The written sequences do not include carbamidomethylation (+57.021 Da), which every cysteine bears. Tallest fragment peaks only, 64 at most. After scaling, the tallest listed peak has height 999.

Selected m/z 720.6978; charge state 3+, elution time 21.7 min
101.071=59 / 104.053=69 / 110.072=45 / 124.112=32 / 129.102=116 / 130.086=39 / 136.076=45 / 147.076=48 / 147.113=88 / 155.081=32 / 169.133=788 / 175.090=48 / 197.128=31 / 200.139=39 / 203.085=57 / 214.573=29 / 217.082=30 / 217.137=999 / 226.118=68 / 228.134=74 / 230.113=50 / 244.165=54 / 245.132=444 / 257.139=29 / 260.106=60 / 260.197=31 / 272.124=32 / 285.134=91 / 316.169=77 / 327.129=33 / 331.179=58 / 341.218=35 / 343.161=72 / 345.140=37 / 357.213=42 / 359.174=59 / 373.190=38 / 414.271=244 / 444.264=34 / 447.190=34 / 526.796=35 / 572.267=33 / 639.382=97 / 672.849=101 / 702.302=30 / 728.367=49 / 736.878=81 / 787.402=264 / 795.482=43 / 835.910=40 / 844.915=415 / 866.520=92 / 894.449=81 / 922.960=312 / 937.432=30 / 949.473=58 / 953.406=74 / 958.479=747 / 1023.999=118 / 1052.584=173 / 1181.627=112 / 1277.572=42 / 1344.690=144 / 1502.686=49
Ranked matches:
* IMAGVDTQYEGEARPQPGIK 99%
Modified residues: none; Chemical formula: C93H150N26O31S; Precursor error: +1.6 ppm; Intensity explained: 78%; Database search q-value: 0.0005; Neutral mass: 2159.072 Da; Order taken from the database: G11-E12, P15-Q16, P17-G18
Fragment matches: immonium Q (101.071) | immonium M (104.053) | y_1-H2O (129.102) | y_1-NH3 (130.086) | immonium Y (136.076) | y_1 (147.113) | internal PG (155.081) | internal MA-CO (175.090) | internal MA (203.085) | internal DT (217.082) | a_2 (217.137) | internal PQ (226.118) | internal AGV (228.134) | internal TQ (230.113) | b_2 (245.132) | internal MAG (260.106) | y_2 (260.197) | internal GVD (272.124) | b_3 (316.169) | internal DTQ-H2O (327.129) | internal AGVD (343.161) | internal DTQ (345.140) | internal MAGV (359.174) | b_4 (373.190) | y_4 (414.271) | y_10++ (526.796) | y_6 (639.382) | y_12++ (672.849) | y_13-NH3++ (728.367) | y_13++ (736.878) | y_14++ (787.402) | y_7 (795.482) | y_15-H2O++ (835.910) | y_15++ (844.915) | y_8 (866.520) | y_16++ (894.449) | y_17++ (922.960) | y_18-H2O++ (949.473) | y_18++ (958.479) | y_19++ (1023.999) | y_10 (1052.584) | y_11 (1181.627) | y_12 (1344.690)

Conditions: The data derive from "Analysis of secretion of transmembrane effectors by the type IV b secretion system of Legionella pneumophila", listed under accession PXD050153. The sample was obtained from Legionella pneumophila. Proteolytic enzyme: trypsin. Fragmentation: HCD; instrument: Q Exactive.